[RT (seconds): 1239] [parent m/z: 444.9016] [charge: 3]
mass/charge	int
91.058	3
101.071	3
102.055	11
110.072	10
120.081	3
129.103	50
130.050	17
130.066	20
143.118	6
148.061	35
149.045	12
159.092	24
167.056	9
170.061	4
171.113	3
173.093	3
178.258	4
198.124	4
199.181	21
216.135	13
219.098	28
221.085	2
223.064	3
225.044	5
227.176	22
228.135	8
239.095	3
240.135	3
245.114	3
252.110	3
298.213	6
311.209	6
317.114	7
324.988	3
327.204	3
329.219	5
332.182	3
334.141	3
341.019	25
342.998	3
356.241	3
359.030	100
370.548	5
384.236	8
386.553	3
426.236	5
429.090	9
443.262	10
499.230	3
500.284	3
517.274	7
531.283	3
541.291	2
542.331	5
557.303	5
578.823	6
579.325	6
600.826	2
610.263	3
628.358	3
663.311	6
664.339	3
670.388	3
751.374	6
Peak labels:
  101.071 immonium Q
  102.055 immonium E
  130.050 y1-H2O
  148.061 y1
  159.092 immonium W
  198.124 b2-H2O
  216.135 b2
  311.209 b3-H2O
  327.204 int LNV
  329.219 b3
  334.141 y2
  426.236 b4-NH3
  443.262 b4
  500.284 b9++
  542.331 b5
  663.311 y5
  670.388 b6
ID: SKLNVQKSNWE (confident)
Monoisotopic mass: 1331.6834 Da
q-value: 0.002
Peptide ends: one end was not made by the enzyme
Residues whose order the peaks leave open: S1-K2, K7-N9

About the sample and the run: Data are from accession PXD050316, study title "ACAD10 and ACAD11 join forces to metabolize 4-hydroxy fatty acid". Taxonomy: Homo sapiens. Experimental condition: material: cell lysate affinity pull-down; extract: anti-HA pull-down. Proteins were proteolysed with Glu-C. Setup: Orbitrap Fusion Lumos, HCD.